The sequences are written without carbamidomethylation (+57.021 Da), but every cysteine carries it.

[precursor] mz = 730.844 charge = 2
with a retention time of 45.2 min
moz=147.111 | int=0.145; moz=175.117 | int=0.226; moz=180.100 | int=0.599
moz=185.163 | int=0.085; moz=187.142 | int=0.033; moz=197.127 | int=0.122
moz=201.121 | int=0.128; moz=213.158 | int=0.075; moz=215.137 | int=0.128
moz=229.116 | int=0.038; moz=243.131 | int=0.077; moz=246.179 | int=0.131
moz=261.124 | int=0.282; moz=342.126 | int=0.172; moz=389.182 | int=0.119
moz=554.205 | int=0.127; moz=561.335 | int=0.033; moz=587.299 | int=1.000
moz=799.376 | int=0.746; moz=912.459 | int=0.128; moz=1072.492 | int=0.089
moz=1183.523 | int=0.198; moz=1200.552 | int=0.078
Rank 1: LM[+15.9949]QCLPN[+0.9840]PEDVK
Confidence: 98%
Modifications: oxidation on M2 and deamidation on N7
Molecular formula: C61H101N15O22S2
Calculated monoisotopic mass: 1459.6687 Da
Share of listed intensity explained: 70%
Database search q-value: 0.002
Source protein: C4b-binding protein alpha chain (C4BPA, P04003)
Neutral mass: 1459.673 Da
Order not fixed by the main ion series: L1-M2, P6-N7, P8-D10
Assigned peaks: y1 at 147.111 | b2-CH4SO at 197.127 | y2 at 246.179 | b2 at 261.124 | internal-N[+0.9840]PE at 342.126 | b3 at 389.182 | internal-PN[+0.9840]PED at 554.205 | y5 at 587.299 | y7 at 799.376 | y8 at 912.459 | y9 at 1072.492 | y10-NH3 at 1183.523 | y10 at 1200.552

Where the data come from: The sample is from Homo sapiens. The study examines ancient dental calculus proteomes from 45 individuals spanning the Neolithic to Greco-Roman periods in the Pontic-Caspian steppe and neighbouring regions. The aim is to trace the emergence and intensification of dairying among early steppe pastoralists, with extraction blanks processed alongside the samples. The sample: material: dental calculus. The enzyme used for digestion was trypsin. Mass spectrometer: Q Exactive.